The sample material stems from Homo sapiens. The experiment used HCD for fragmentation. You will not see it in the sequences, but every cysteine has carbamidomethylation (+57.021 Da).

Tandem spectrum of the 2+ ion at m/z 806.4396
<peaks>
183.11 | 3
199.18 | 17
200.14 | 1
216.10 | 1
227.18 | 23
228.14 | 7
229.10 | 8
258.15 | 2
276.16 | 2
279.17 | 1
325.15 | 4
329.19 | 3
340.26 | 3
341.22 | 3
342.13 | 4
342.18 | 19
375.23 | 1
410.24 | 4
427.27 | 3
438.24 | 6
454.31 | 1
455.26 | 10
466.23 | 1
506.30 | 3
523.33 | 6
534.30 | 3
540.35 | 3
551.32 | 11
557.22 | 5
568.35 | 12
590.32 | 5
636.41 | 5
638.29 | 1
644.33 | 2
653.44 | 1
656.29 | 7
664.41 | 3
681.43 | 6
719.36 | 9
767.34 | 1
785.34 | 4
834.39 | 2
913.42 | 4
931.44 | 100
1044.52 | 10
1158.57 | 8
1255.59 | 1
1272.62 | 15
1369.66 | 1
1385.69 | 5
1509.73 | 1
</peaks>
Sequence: ILINNIPDESQVEK
Probability: 0.99
Elemental formula: C70H118N18O25
Monoisotopic mass: 1610.8516 Da
Share of listed intensity explained: 86%
Cleavages seen: 10 of 13
Observed mass: 1610.865 Da
Interpreted peaks: 199.18 a2+, 200.14 internal IN-CO, 216.10 internal SQ, 227.18 b2+, 228.14 internal IN, 229.10 internal NN, 258.15 y2-H2O+, 276.16 y2+, 340.26 b3+, 341.22 internal LIN, 342.13 internal PDE, 342.18 internal INN, 375.23 y3+, 454.31 b4+, 455.26 internal LINN, 466.23 y8++, 540.35 a5+, 551.32 b5-NH3+, 557.22 internal PDESQ, 568.35 b5+, 590.32 y5+, 653.44 a6+, 656.29 internal PDESQV, 664.41 b6-NH3+, 681.43 b6+, 719.36 y6+, 834.39 y7+, 913.42 y8-H2O+, 931.44 y8+, 1044.52 y9+, 1158.57 y10+, 1255.59 y11-NH3+, 1272.62 y11+, 1385.69 y12+